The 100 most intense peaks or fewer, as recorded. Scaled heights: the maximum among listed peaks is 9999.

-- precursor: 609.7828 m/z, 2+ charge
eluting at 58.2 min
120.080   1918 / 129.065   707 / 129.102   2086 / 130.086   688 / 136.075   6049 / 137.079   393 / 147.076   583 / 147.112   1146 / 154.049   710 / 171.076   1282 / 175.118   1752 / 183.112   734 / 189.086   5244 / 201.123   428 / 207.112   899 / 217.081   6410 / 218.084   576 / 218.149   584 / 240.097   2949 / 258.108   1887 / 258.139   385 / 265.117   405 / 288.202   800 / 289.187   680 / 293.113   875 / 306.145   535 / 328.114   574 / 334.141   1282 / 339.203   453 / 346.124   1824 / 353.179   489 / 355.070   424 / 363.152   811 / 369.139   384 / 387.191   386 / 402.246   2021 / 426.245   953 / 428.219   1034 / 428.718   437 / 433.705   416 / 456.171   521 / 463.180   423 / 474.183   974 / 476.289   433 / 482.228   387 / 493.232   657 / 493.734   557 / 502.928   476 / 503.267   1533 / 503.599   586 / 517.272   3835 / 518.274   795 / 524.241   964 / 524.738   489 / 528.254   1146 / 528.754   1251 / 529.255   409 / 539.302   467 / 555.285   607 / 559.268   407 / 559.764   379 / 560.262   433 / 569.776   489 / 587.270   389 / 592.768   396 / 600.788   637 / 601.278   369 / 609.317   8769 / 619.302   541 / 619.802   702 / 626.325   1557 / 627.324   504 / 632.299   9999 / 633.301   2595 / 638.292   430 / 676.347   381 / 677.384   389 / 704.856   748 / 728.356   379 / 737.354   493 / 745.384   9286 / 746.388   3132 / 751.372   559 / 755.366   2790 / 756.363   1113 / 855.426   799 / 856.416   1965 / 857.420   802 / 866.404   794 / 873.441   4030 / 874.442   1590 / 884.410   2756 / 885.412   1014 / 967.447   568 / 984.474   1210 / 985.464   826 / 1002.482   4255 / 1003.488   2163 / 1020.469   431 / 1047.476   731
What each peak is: y1 = 175.12, y2 = 288.20, y3 = 402.25, y4 = 517.27, y5 = 632.30, y6 = 745.38, y7 = 873.44, y8 = 1002.48, b2 = 217.08, b3 = 346.12, b4 = 474.18, b5 = 587.27, y6-NH3 = 728.36, y7-H2O = 855.43, y7-NH3 = 856.42, y7-H2O^2 = 428.22, y8-H2O = 984.47, y8-NH3 = 985.46, y8-NH3^2 = 493.23, b3-H2O = 328.11, b4-H2O = 456.17, a2 = 189.09, a5 = 559.27, int. EQ-H2O = 240.10, int. EQ = 258.11, b2+i = 218.08, y7-H2O^2+i = 428.72, y8-NH3^2+i = 493.73, y4+i = 518.27, y5+i = 633.30, y6+i = 746.39, y7-NH3+i = 857.42, y7+i = 874.44, y8+i = 1003.49
Shortlist:
  SEEQLDDNLR, 99%
Mods: none
Error: -1.1 ppm
Matched intensity: 55%

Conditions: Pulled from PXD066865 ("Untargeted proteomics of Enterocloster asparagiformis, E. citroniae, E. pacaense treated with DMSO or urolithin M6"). The sample: material: cell lysate; treatment: vehicle (DMSO); time: 4 h. Proteolysis was carried out with trypsin. The measurements were made on Orbitrap Fusion.